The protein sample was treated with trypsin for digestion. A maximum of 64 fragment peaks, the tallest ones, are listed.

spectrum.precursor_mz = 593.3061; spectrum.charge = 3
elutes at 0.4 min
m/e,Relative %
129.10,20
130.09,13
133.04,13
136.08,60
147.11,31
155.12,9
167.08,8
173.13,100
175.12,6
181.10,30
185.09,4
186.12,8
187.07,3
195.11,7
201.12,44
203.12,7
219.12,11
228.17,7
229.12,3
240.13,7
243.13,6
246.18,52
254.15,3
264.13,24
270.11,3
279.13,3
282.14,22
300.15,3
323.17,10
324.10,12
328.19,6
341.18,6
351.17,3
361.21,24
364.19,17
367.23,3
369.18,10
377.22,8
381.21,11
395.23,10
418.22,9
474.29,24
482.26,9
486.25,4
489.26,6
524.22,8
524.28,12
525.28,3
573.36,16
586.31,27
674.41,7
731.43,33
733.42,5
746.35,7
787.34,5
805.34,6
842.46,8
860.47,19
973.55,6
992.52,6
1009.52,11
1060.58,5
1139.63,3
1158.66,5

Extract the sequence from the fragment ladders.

Precursor m/z = 593.3061, charge = 3+, neutral mass = 1776.896 Da.

Stepping through the y ions from the C-terminus, beginning from water plus a proton (19.018):
y1 147.11: +128.09 = K
y2 246.18: +99.07 = V
y3 361.21: +115.03 = D
y4 474.29: +113.08 = L/I
y5 573.36: +99.07 = V
y6 674.41: +101.05 = T
y7 731.43: +57.02 = G
y8 860.47: +129.04 = E
y9 973.55: +113.08 = L/I
y10 1060.58: +87.03 = S
From the last y ion to the intact peptide (MH+): 717.32 = a gap of unknown composition

For the b series, read from the N-terminus and start from a proton (1.007):
b2 201.12: +200.11 = possibly L/I + S, or T + V (order not shown)
b3 364.19: +163.07 = Y
b4 524.22: +160.03 = C(+57.02)

b 524.22 plus y 1060.58 differs from the neutral mass plus two protons by 194.11 = possibly P + P

Sequence with mass gaps: [gap 200.11]YC[Carbamidomethyl][gap 194.11]SLEGTVLDVK. Read L as L or I.

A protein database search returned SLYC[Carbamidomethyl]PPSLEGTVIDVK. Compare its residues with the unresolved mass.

The gap of 200.11 is SL, calculated 200.116.
The gap of 194.11 is PP, calculated 194.106.
Total: 1776.897 Da calculated, 1776.896 Da from the precursor.

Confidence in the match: confident, 99%
Labelled peaks: 129.10 [y1-H2O], 130.09 [y1-NH3], 133.04 [imm C(cam)], 136.08 [imm Y], 147.11 [y1], 167.08 [PS-H2O internal], 173.13 [a2], 185.09 [PS internal], 187.07 [EG internal], 195.11 [PP internal], 201.12 [b2], 228.17 [y2-H2O], 229.12 [ID internal], 243.13 [LE internal], 246.18 [y2], 264.13 [PPS-H2O internal], 282.14 [PPS internal], 300.15 [LEG internal], 324.10 [YC[Carbamidomethyl] internal], 328.19 [VID internal], 361.21 [y3], 364.19 [b3], 395.23 [PPSL internal], 474.29 [y4], 524.22 [b4], 573.36 [y5], 674.41 [y6], 731.43 [y7], 787.34 [b7-H2O], 842.46 [y8-H2O], 860.47 [y8], 973.55 [y9], 1060.58 [y10], 1139.63 [y11-H2O]